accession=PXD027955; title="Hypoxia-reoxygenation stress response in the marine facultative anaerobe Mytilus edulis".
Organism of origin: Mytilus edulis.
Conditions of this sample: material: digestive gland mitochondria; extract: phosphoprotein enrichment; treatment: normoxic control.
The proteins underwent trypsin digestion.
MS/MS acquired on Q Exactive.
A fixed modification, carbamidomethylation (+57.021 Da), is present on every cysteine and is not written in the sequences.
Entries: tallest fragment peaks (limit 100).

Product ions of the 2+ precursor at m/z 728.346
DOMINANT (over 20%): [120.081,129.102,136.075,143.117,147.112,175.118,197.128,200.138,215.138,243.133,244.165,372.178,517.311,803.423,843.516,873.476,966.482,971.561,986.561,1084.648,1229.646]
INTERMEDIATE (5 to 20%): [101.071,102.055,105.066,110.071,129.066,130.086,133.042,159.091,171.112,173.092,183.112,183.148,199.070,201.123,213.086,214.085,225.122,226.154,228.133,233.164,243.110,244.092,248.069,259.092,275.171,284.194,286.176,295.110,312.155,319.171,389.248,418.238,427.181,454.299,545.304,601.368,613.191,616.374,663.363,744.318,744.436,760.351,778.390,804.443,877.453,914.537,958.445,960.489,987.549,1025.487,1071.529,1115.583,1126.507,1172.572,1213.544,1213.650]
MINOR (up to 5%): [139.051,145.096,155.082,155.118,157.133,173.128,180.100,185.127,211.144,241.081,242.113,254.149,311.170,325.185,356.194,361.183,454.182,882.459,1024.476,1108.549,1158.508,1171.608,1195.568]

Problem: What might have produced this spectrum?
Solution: EISCYSDFPIPK
Confidence: 0.99

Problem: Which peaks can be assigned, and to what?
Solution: a1 at 102.06 | Imm-F at 120.08 | y1-H2O at 129.10 | y1-NH3 at 130.09 | Imm-C(cam) at 133.04 | Imm-Y at 136.08 | y1 at 147.11 | a2 at 215.14 | b2-H2O at 225.12 | y2-H2O at 226.15 | b2 at 243.13 | y2 at 244.17 | b3-H2O at 312.16 | y4 at 454.30 | y5 at 601.37 | y7 at 803.42 | y8 at 966.48 | y9 at 1126.51 | y10 at 1213.54

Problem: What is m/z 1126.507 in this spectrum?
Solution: The ion at m/z 1126.507 is y9, corresponding to the last 9 residues (CYSDFPIPK), charge 1+.

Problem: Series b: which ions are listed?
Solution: b2.